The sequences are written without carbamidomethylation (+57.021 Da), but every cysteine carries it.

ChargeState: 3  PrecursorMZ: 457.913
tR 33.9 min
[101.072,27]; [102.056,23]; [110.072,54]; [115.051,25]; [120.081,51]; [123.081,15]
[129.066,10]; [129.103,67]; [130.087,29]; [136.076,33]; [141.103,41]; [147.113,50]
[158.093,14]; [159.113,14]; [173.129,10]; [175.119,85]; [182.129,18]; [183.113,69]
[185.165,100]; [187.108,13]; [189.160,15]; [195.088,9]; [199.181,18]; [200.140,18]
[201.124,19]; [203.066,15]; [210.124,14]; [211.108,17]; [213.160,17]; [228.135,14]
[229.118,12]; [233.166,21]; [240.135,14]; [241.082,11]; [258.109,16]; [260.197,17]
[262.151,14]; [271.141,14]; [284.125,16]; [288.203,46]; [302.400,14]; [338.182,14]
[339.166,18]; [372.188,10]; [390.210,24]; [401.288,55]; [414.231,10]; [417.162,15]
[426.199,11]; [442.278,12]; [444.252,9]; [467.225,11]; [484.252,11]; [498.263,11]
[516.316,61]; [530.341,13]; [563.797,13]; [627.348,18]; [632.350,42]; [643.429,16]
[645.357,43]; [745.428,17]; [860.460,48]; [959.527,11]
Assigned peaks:
101.072 → a1+
102.056 → imm(E)
158.093 → y1-NH3+
175.119 → y1+
200.140 → a2+
210.124 → b2-H2O+
211.108 → b2-NH3+
228.135 → b2+
288.203 → y2+
338.182 → b3-H2O+
339.166 → b3-NH3+
401.288 → y3+
444.252 → y6++
467.225 → b4-H2O+
516.316 → y4+
563.797 → y8-H2O++
627.348 → y5-H2O+
645.357 → y5+
Candidate peptides:
1) QVQEK[+114.0429]EDLLR, 99%
Matched intensity: 31%
Bonds covered: 7 of 9
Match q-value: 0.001
Source protein: Swi5-dependent recombination DNA repair protein 1 homolog (SFR1, Q86XK3)
Measured neutral mass: 1370.717 Da
Stretches of unproven order: Q1-V2, Q3-E4

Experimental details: Organism: Homo sapiens. Experimental condition: strain: U2OS; material: cells; treatment: MG132 (proteasome inhibitor); dose: 10 µM; time: 4 h; medium: DMEM with 10% fetal bovine serum; extract: diGly (K-ε-GG) antibody enrichment; fraction: pool P1. Digestion protease: trypsin. The spectra come from Q Exactive, and fragmentation was by HCD.